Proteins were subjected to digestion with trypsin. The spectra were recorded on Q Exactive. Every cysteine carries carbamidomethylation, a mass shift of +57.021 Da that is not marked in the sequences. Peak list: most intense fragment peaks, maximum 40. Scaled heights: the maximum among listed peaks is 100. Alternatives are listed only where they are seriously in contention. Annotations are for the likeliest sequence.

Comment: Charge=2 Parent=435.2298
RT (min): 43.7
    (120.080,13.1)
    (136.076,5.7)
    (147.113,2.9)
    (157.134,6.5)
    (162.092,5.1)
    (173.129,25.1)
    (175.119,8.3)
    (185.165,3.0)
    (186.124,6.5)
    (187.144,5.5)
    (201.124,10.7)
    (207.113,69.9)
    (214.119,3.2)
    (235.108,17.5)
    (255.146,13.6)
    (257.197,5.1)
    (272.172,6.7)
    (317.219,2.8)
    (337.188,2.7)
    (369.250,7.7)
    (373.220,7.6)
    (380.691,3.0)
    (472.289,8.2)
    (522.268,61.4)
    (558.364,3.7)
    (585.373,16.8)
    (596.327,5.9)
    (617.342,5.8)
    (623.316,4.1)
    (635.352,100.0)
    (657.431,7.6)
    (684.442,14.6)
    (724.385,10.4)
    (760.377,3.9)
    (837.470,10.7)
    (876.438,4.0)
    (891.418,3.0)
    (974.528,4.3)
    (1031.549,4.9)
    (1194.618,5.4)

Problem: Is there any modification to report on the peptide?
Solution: No, none to report.

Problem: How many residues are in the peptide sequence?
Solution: 7 residues.

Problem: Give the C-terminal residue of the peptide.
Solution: R (arginine).

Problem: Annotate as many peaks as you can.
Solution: 175.119 y1 +R, 272.172 y2 +P, 522.268 y4 +SY, 635.352 y5 +L, 235.108 b2 +SF, 255.146 y2-NH3, 617.342 y5-H2O, 207.113 a2, 120.080 imm(F), 136.076 imm(Y)

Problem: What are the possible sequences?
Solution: SFLSYPR
Chance of being right: 95%
Looks chimeric with: SIVNMYGHLQGHVQR [z=4] - 201.124 b2, 596.327 y5, 724.385 y6, 837.470 y7, 974.528 y8, 1031.549 y9, 1194.618 y10